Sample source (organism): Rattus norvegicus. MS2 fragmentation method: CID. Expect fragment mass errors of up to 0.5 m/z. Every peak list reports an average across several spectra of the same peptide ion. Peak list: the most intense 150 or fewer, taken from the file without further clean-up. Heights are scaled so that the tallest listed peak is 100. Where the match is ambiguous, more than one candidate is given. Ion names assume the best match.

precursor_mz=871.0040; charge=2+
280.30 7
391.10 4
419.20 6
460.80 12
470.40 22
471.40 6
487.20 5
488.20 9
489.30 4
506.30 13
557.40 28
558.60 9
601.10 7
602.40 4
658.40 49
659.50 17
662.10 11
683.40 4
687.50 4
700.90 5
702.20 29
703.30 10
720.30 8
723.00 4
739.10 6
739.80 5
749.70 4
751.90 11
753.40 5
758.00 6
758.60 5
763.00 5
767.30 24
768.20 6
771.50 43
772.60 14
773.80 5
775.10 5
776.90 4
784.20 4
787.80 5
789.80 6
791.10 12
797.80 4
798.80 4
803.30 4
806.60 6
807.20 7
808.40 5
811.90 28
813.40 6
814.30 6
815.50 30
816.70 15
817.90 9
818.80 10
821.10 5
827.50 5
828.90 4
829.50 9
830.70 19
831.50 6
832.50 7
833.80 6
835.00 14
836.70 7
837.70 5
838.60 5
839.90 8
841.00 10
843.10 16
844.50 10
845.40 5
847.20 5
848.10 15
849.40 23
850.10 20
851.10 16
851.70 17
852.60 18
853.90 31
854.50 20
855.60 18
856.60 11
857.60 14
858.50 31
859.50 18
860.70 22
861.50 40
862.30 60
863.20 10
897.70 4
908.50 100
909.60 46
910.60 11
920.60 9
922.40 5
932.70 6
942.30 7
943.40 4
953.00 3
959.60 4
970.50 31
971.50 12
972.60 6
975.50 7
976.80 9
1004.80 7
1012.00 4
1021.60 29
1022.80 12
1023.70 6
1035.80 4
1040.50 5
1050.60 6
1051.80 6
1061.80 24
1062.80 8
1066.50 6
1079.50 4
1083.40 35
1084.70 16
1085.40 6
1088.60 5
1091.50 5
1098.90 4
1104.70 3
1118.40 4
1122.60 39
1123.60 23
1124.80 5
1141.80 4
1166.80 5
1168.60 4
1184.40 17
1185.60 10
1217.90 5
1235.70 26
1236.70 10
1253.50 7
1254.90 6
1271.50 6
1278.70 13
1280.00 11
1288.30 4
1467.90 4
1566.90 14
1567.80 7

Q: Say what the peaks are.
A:
y4: 470.40
y5: 557.40
y6: 658.40
y7: 771.50
y8: 908.50
y9: 1021.60
y10: 1122.60
y11: 1235.70
y12++: 662.10
y15++: 815.50
b4: 419.20
b5: 506.30
b7: 720.30
b9: 970.50
b14: 1467.90
b15: 1566.90
y7-H2O: 753.40
y10-H2O: 1104.70
b5-H2O: 488.20
prec-H2O++: 862.30
y4 iso1: 471.40
b5-H2O iso1: 489.30
y5 iso1: 558.60
y6 iso1: 659.50
y7 iso1: 772.60
y8 iso1: 909.60
b9 iso1: 971.50
y10 iso1: 1123.60
y11 iso1: 1236.70
b15 iso1: 1567.80

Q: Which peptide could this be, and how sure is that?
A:
* E[Glu->pyro-Glu]PPLSLTIHLTSPVVR (prob. 0.99)

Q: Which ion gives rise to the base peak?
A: At m/z 908.50 the ion is y8, which denotes the last 8 residues (HLTSPVVR), charge 1+.

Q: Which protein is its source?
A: Interleukin enhancer-binding factor 3 (Ilf3, Q9JIL3), residues 162 to 177.

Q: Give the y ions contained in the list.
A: y4, y5, y6, y7, y8, y9, y10, y11, y12 and y15.

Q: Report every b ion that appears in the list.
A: b4, b5, b7, b9, b14 and b15.